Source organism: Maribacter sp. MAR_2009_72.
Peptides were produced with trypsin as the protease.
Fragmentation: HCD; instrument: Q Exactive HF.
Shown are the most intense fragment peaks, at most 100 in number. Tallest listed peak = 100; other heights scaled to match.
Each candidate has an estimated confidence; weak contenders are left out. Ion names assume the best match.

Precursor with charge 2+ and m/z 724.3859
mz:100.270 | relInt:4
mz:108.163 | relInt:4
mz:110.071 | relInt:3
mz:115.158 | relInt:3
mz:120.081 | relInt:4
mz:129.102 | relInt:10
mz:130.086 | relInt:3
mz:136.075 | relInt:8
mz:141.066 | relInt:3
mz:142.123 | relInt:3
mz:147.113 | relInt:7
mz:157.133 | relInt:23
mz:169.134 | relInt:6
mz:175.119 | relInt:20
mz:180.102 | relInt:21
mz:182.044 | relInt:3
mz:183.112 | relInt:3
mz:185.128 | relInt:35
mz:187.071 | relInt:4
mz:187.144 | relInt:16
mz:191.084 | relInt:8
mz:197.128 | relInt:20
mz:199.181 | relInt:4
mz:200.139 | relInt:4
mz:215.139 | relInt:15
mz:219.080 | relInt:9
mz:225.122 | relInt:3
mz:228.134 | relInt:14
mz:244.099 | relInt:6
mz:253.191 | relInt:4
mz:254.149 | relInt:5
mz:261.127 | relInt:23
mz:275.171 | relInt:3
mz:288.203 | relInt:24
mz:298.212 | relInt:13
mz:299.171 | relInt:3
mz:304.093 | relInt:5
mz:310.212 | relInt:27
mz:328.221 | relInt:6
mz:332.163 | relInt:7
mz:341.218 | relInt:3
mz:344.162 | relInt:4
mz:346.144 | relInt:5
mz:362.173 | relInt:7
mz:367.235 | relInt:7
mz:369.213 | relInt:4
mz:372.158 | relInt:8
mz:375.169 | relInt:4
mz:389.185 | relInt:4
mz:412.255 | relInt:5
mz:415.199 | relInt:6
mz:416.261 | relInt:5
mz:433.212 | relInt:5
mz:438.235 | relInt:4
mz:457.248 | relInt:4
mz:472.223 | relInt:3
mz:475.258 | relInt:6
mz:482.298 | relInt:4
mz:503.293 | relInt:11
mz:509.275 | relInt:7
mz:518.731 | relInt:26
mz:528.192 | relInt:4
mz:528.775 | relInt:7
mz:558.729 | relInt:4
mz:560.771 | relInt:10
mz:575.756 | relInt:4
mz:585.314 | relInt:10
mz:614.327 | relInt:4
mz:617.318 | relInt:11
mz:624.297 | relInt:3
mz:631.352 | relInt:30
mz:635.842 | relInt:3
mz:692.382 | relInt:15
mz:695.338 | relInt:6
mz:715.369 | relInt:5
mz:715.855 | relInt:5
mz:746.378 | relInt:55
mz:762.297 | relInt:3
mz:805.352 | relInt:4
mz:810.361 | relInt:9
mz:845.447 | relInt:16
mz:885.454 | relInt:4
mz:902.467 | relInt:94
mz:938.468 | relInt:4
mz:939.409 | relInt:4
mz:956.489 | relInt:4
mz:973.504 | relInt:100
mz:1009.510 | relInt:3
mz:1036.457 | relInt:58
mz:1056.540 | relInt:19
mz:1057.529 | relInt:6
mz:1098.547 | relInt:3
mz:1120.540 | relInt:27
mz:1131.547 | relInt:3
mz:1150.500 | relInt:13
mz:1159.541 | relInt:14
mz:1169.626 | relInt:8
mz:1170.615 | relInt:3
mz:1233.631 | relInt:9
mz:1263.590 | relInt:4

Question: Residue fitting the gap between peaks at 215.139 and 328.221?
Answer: Delta = 113.082; match: leucine or isoleucine (L/I) (residue mass 113.084).

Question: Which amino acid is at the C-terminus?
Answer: The residue is arginine (R).

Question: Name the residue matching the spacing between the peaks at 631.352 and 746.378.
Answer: They sit 115.026 apart, and that matches aspartate (D) (residue mass 115.027).

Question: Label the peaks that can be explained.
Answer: y1 +R at 175.119; y2 +L at 288.203; y3 +Q at 416.261; y4 +S at 503.293; y5 +Q at 631.352; y6 +D at 746.378; y7 +V at 845.447; y8 +G at 902.467; y9 +A at 973.504; y10 +M(ox) at 1120.540; y10++ at 560.771; y11 +L at 1233.631; y11++ at 617.318; b2 +LT at 215.139; b3 +L at 328.221; b4 +M(ox) at 475.258; y5-NH3 at 614.327; y10-CH4SO at 1056.540; y10-CH4SO++ at 528.775; y11-CH4SO at 1169.626; y11-CH4SO++ at 585.314; b2-H2O at 197.128; b3-H2O at 310.212; b4-H2O at 457.248; b5-CH4SO at 482.298; a2 at 187.144; parent-CH4SO++ at 692.382; int(M(ox)A-CO) at 191.084; int(M(ox)A) at 219.080; int(AGV) at 228.134; int(LM(ox)) at 261.127; int(LM(ox)A) at 332.163; int(TLM(ox)-H2O) at 344.162; int(TLM(ox)) at 362.173; int(M(ox)AGV) at 375.169; int(LM(ox)AG) at 389.185; int(TLM(ox)A) at 433.212

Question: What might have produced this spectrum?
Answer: {"LTLM(ox)AGVDQSQLR": 0.99}

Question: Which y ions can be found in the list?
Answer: y1, y2, y3, y4, y5, y6, y7, y8, y9, y10 and y11.

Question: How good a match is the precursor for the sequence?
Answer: The mass error is +5.0 ppm, as the calculated m/z is 724.3823.

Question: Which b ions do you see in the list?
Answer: b2, b3 and b4.